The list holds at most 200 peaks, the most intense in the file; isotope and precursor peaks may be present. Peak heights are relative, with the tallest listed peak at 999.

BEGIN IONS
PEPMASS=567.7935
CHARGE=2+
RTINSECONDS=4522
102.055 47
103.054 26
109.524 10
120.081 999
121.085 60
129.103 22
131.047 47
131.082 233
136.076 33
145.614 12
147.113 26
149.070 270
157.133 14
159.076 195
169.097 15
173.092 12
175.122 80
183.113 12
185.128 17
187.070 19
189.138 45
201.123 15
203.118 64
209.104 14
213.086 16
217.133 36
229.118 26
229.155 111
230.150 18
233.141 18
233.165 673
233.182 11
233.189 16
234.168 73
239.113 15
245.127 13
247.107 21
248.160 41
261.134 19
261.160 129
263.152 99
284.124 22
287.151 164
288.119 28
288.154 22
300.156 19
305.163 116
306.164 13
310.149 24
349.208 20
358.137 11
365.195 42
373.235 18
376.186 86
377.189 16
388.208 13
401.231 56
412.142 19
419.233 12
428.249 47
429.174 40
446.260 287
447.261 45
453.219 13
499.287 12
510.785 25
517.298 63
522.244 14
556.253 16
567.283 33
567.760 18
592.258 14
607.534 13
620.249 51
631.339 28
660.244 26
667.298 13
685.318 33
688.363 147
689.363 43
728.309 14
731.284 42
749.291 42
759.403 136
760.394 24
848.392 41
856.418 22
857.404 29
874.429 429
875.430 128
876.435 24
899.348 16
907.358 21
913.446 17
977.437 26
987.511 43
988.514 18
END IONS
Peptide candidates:
1. FLDAGNAPTTK | very high, 99%
Mods: none | Elemental formula: C50H79N13O17 | Calculated monoisotopic mass: 1133.5717 Da | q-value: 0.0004
Assignments: F immonium (120.08) | F immonium iso1 (121.09) | y1-H2O (129.10) | y1 (147.11) | int. DA-CO (159.08) | int. AP (169.10) | int. DA (187.07) | int. LD-CO (201.12) | int. LD (229.12) | y2-H2O (230.15) | a2 (233.17) | a2 iso1 (234.17) | y2 (248.16) | b2 (261.16) | int. LDA (300.16) | y3 (349.21) | int. DAGN (358.14) | b3 (376.19) | b3 iso1 (377.19) | y4-H2O (428.25) | y4 (446.26) | y4 iso1 (447.26) | y5-H2O (499.29) | y5 (517.30) | y6 (631.34) | y7 (688.36) | y7 iso1 (689.36) | y8 (759.40) | y9-H2O (856.42) | y9-NH3 (857.40) | y9 (874.43) | y9 iso1 (875.43) | y9 iso2 (876.44) | y10 (987.51) | y10 iso1 (988.51)

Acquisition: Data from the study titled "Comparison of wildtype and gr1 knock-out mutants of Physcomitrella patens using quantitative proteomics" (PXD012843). Sample species: Physcomitrium patens. Proteolysis was carried out with trypsin. Which instrument and fragmentation? Q Exactive and HCD.